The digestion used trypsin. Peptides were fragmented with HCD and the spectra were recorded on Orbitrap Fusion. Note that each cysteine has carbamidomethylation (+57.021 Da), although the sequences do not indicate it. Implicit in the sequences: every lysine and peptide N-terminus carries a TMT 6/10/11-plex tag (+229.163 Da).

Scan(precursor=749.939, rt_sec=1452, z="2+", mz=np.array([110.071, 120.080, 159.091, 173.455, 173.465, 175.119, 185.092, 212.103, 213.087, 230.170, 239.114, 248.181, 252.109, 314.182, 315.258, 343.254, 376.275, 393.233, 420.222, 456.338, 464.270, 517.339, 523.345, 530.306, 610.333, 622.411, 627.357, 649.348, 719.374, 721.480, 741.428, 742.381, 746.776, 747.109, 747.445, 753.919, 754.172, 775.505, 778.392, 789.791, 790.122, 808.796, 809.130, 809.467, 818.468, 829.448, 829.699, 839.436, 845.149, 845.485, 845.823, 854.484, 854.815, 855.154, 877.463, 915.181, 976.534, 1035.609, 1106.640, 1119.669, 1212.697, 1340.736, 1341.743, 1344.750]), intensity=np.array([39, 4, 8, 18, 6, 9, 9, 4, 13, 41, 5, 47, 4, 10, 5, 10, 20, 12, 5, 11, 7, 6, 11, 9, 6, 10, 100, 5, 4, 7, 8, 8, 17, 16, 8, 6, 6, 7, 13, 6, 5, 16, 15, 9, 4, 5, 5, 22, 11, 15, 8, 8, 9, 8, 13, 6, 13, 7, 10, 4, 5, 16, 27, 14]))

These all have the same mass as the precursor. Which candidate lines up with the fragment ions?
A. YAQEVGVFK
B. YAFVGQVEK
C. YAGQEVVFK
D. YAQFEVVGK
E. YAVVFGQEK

The answer is C.

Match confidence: 99%
Peak annotations: 120.080 (immonium F); 230.170 (cleaved tag); 376.275 (y1); 393.233 (b1); 464.270 (b2); 523.345 (y2); 622.411 (y3); 649.348 (b4); 721.480 (y4); 741.428 (precursor-17^2); 778.392 (b5); 877.463 (b6); 976.534 (b7); 1035.609 (y7); 1106.640 (y8)